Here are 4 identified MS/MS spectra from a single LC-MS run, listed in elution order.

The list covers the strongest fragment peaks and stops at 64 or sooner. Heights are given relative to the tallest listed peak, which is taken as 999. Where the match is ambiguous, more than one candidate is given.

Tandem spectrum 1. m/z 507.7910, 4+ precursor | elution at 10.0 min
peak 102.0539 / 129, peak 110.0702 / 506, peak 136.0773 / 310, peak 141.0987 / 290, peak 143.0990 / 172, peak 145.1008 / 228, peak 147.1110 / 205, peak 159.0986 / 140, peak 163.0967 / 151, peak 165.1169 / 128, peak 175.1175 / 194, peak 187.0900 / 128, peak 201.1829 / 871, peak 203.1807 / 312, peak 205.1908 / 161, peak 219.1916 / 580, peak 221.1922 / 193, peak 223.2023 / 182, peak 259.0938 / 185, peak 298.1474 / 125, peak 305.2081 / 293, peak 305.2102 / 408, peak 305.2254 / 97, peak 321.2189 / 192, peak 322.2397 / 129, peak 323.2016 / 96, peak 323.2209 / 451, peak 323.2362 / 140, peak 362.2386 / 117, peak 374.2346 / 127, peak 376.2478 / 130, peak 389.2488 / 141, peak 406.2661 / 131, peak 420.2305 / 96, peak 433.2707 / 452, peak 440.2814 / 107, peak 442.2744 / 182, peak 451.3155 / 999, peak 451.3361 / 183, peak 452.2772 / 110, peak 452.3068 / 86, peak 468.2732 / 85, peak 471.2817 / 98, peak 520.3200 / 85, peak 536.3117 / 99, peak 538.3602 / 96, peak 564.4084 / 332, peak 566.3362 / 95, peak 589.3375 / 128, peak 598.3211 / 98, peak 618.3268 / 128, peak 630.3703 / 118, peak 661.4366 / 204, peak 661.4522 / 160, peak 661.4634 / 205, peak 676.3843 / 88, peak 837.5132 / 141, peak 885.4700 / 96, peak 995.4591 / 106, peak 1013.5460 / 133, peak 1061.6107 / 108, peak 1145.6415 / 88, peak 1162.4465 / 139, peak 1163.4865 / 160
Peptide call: [+304.2054]-QSSASTEVTTAPLK[+304.2054], probability 0.90
PTMs: an iTRAQ 8-plex tag on the N-terminus and an iTRAQ 8-plex tag on K14; Calculated monoisotopic mass: 2027.1360 Da
Peak identities:
peak 102.0539 / 129 imm E, peak 110.0702 / 506 none, peak 136.0773 / 310 none, peak 141.0987 / 290 none, peak 143.0990 / 172 none, peak 145.1008 / 228 none, peak 147.1110 / 205 none, peak 159.0986 / 140 none, peak 163.0967 / 151 none, peak 165.1169 / 128 none, peak 175.1175 / 194 none, peak 187.0900 / 128 none, peak 201.1829 / 871 none, peak 203.1807 / 312 none, peak 205.1908 / 161 none, peak 219.1916 / 580 none, peak 221.1922 / 193 none, peak 223.2023 / 182 none, peak 259.0938 / 185 none, peak 298.1474 / 125 none, peak 305.2081 / 293 none, peak 305.2102 / 408 whole tag, peak 305.2254 / 97 none, peak 321.2189 / 192 none, peak 322.2397 / 129 none, peak 323.2016 / 96 none, peak 323.2209 / 451 none, peak 323.2362 / 140 none, peak 362.2386 / 117 none, peak 374.2346 / 127 none, peak 376.2478 / 130 none, peak 389.2488 / 141 none, peak 406.2661 / 131 none, peak 420.2305 / 96 none, peak 433.2707 / 452 b1, peak 440.2814 / 107 none, peak 442.2744 / 182 none, peak 451.3155 / 999 y1, peak 451.3361 / 183 none, peak 452.2772 / 110 none, peak 452.3068 / 86 none, peak 468.2732 / 85 none, peak 471.2817 / 98 none, peak 520.3200 / 85 none, peak 536.3117 / 99 none, peak 538.3602 / 96 none, peak 564.4084 / 332 y2, peak 566.3362 / 95 none, peak 589.3375 / 128 none, peak 598.3211 / 98 none, peak 618.3268 / 128 none, peak 630.3703 / 118 none, peak 661.4366 / 204 none, peak 661.4522 / 160 y3, peak 661.4634 / 205 none, peak 676.3843 / 88 none, peak 837.5132 / 141 none, peak 885.4700 / 96 none, peak 995.4591 / 106 none, peak 1013.5460 / 133 none, peak 1061.6107 / 108 none, peak 1145.6415 / 88 none, peak 1162.4465 / 139 none, peak 1163.4865 / 160 none

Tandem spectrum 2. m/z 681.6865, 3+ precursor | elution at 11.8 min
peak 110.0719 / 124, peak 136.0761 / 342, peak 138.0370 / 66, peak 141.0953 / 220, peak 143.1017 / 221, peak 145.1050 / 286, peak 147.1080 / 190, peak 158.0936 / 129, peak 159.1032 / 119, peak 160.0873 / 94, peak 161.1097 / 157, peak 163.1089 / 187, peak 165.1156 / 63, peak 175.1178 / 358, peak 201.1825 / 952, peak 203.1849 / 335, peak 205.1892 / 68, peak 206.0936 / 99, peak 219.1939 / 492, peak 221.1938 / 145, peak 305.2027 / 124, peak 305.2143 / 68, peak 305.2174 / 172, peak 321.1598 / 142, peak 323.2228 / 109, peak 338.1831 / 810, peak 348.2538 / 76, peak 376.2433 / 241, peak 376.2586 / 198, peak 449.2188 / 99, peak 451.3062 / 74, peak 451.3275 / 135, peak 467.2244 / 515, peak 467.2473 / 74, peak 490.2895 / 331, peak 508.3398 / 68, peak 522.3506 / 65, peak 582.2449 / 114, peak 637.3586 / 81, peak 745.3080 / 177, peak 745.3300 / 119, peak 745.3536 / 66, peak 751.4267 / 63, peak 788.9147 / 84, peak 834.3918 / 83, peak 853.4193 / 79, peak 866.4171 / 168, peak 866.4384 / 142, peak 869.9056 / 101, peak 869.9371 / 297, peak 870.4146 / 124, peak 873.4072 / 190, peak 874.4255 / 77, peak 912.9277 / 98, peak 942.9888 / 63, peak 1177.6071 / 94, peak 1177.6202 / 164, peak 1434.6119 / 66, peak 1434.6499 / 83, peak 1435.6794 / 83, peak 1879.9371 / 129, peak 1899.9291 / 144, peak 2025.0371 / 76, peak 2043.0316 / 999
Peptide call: [+304.2054]-ANFNDK[+304.2054]YDEYR, probability 0.99
PTMs: an iTRAQ 8-plex tag on the N-terminus and an iTRAQ 8-plex tag on K6; Calculated monoisotopic mass: 2042.0319 Da
Peak identities:
peak 110.0719 / 124 none, peak 136.0761 / 342 imm Y, peak 138.0370 / 66 none, peak 141.0953 / 220 none, peak 143.1017 / 221 none, peak 145.1050 / 286 none, peak 147.1080 / 190 none, peak 158.0936 / 129 y1-NH3, peak 159.1032 / 119 none, peak 160.0873 / 94 none, peak 161.1097 / 157 none, peak 163.1089 / 187 none, peak 165.1156 / 63 none, peak 175.1178 / 358 y1, peak 201.1825 / 952 none, peak 203.1849 / 335 none, peak 205.1892 / 68 none, peak 206.0936 / 99 none, peak 219.1939 / 492 none, peak 221.1938 / 145 none, peak 305.2027 / 124 none, peak 305.2143 / 68 none, peak 305.2174 / 172 none, peak 321.1598 / 142 y2-NH3, peak 323.2228 / 109 none, peak 338.1831 / 810 y2, peak 348.2538 / 76 a1, peak 376.2433 / 241 b1, peak 376.2586 / 198 none, peak 449.2188 / 99 y3-H2O, peak 451.3062 / 74 none, peak 451.3275 / 135 none, peak 467.2244 / 515 y3, peak 467.2473 / 74 none, peak 490.2895 / 331 b2, peak 508.3398 / 68 none, peak 522.3506 / 65 none, peak 582.2449 / 114 y4, peak 637.3586 / 81 b3, peak 745.3080 / 177 y5, peak 745.3300 / 119 none, peak 745.3536 / 66 none, peak 751.4267 / 63 none, peak 788.9147 / 84 b8^2, peak 834.3918 / 83 y10^2, peak 853.4193 / 79 b9^2, peak 866.4171 / 168 none, peak 866.4384 / 142 b5, peak 869.9056 / 101 none, peak 869.9371 / 297 none, peak 870.4146 / 124 none, peak 873.4072 / 190 none, peak 874.4255 / 77 none, peak 912.9277 / 98 none, peak 942.9888 / 63 none, peak 1177.6071 / 94 none, peak 1177.6202 / 164 y6, peak 1434.6119 / 66 none, peak 1434.6499 / 83 none, peak 1435.6794 / 83 none, peak 1879.9371 / 129 none, peak 1899.9291 / 144 none, peak 2025.0371 / 76 none, peak 2043.0316 / 999 prec

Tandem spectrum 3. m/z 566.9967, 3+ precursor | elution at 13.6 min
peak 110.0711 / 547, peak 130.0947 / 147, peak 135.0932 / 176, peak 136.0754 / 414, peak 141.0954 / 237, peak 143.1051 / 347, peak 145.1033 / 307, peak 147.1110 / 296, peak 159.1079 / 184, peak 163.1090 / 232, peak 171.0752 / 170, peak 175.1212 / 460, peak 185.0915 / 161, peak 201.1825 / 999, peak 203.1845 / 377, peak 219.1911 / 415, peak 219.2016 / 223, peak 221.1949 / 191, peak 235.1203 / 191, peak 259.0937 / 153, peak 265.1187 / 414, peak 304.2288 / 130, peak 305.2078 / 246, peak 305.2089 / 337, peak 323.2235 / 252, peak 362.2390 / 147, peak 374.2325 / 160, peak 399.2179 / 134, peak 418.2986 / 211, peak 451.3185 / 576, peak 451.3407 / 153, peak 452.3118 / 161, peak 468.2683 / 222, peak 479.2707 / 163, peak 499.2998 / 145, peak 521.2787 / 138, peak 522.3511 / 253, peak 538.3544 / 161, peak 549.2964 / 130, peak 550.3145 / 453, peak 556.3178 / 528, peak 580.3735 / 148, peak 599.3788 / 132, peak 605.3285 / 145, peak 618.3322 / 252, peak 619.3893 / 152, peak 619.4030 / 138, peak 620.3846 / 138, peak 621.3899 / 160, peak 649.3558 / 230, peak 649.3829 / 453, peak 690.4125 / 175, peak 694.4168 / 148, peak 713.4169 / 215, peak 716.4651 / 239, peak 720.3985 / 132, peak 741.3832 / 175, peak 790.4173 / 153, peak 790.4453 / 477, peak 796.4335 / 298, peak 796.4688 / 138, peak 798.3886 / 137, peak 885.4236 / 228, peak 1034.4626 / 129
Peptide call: [+304.2054]-SSAVFIPHGPGAVR, probability 0.99
PTMs: an iTRAQ 8-plex tag on the N-terminus; Calculated monoisotopic mass: 1697.9520 Da
Peak identities:
peak 110.0711 / 547 imm H, peak 130.0947 / 147 none, peak 135.0932 / 176 none, peak 136.0754 / 414 none, peak 141.0954 / 237 none, peak 143.1051 / 347 none, peak 145.1033 / 307 none, peak 147.1110 / 296 none, peak 159.1079 / 184 none, peak 163.1090 / 232 none, peak 171.0752 / 170 none, peak 175.1212 / 460 y1, peak 185.0915 / 161 none, peak 201.1825 / 999 none, peak 203.1845 / 377 none, peak 219.1911 / 415 none, peak 219.2016 / 223 none, peak 221.1949 / 191 none, peak 235.1203 / 191 none, peak 259.0937 / 153 none, peak 265.1187 / 414 none, peak 304.2288 / 130 none, peak 305.2078 / 246 none, peak 305.2089 / 337 none, peak 323.2235 / 252 none, peak 362.2390 / 147 none, peak 374.2325 / 160 none, peak 399.2179 / 134 none, peak 418.2986 / 211 none, peak 451.3185 / 576 none, peak 451.3407 / 153 none, peak 452.3118 / 161 none, peak 468.2683 / 222 none, peak 479.2707 / 163 b2, peak 499.2998 / 145 y5, peak 521.2787 / 138 none, peak 522.3511 / 253 none, peak 538.3544 / 161 none, peak 549.2964 / 130 none, peak 550.3145 / 453 b3, peak 556.3178 / 528 y6, peak 580.3735 / 148 none, peak 599.3788 / 132 none, peak 605.3285 / 145 none, peak 618.3322 / 252 none, peak 619.3893 / 152 none, peak 619.4030 / 138 none, peak 620.3846 / 138 none, peak 621.3899 / 160 a4, peak 649.3558 / 230 b10^2, peak 649.3829 / 453 b4, peak 690.4125 / 175 none, peak 694.4168 / 148 none, peak 713.4169 / 215 none, peak 716.4651 / 239 none, peak 720.3985 / 132 none, peak 741.3832 / 175 none, peak 790.4173 / 153 none, peak 790.4453 / 477 y8, peak 796.4335 / 298 none, peak 796.4688 / 138 none, peak 798.3886 / 137 none, peak 885.4236 / 228 none, peak 1034.4626 / 129 none

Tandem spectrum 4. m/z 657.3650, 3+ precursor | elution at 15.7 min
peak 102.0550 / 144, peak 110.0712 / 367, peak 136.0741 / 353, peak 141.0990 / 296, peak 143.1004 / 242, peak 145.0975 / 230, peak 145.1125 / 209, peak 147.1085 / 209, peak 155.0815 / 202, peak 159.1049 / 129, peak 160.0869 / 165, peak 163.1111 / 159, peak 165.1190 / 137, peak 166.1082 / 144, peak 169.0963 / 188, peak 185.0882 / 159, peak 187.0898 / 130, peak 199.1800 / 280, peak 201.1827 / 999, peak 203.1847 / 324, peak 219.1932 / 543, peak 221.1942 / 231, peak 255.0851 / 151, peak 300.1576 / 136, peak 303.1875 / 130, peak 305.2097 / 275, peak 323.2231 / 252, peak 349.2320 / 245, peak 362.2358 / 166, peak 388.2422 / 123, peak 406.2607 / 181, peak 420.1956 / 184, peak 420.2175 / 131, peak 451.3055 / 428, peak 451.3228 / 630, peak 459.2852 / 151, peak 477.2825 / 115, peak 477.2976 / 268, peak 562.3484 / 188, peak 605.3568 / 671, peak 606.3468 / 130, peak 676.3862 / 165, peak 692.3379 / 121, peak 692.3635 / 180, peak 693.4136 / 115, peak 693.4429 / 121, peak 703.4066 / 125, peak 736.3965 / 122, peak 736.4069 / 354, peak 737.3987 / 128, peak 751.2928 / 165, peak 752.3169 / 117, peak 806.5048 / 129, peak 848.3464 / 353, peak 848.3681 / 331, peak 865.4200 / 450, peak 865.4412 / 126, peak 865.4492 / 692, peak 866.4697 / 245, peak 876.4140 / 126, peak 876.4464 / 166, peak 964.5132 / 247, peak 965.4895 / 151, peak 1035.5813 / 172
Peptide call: [+304.2054]-TAQMEVAELNQK[+304.2054], probability 0.99
PTMs: an iTRAQ 8-plex tag on the N-terminus and an iTRAQ 8-plex tag on K12; Calculated monoisotopic mass: 1969.0764 Da
Peak identities:
peak 102.0550 / 144 imm E, peak 110.0712 / 367 none, peak 136.0741 / 353 none, peak 141.0990 / 296 none, peak 143.1004 / 242 none, peak 145.0975 / 230 none, peak 145.1125 / 209 none, peak 147.1085 / 209 none, peak 155.0815 / 202 none, peak 159.1049 / 129 none, peak 160.0869 / 165 none, peak 163.1111 / 159 none, peak 165.1190 / 137 none, peak 166.1082 / 144 none, peak 169.0963 / 188 none, peak 185.0882 / 159 none, peak 187.0898 / 130 none, peak 199.1800 / 280 none, peak 201.1827 / 999 none, peak 203.1847 / 324 none, peak 219.1932 / 543 none, peak 221.1942 / 231 none, peak 255.0851 / 151 none, peak 300.1576 / 136 none, peak 303.1875 / 130 none, peak 305.2097 / 275 none, peak 323.2231 / 252 none, peak 349.2320 / 245 none, peak 362.2358 / 166 none, peak 388.2422 / 123 none, peak 406.2607 / 181 b1, peak 420.1956 / 184 none, peak 420.2175 / 131 none, peak 451.3055 / 428 none, peak 451.3228 / 630 y1, peak 459.2852 / 151 b2-H2O, peak 477.2825 / 115 none, peak 477.2976 / 268 b2, peak 562.3484 / 188 y2-NH3, peak 605.3568 / 671 b3, peak 606.3468 / 130 none, peak 676.3862 / 165 none, peak 692.3379 / 121 none, peak 692.3635 / 180 none, peak 693.4136 / 115 y3, peak 693.4429 / 121 none, peak 703.4066 / 125 none, peak 736.3965 / 122 b4, peak 736.4069 / 354 none, peak 737.3987 / 128 none, peak 751.2928 / 165 none, peak 752.3169 / 117 none, peak 806.5048 / 129 y4, peak 848.3464 / 353 none, peak 848.3681 / 331 none, peak 865.4200 / 450 none, peak 865.4412 / 126 b5, peak 865.4492 / 692 none, peak 866.4697 / 245 none, peak 876.4140 / 126 none, peak 876.4464 / 166 none, peak 964.5132 / 247 b6, peak 965.4895 / 151 none, peak 1035.5813 / 172 none

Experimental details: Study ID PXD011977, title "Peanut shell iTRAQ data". Material from Arachis hypogaea was analysed. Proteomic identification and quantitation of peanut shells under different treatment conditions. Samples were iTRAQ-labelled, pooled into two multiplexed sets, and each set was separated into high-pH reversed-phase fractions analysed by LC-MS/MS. Conditions of this sample: run type: fraction series; material: shell; extract: high-pH reversed-phase peptide fraction; itraq channels: mixed treatment conditions. Protease used: trypsin. The mass spectrometer used for acquisition was TripleTOF 5600.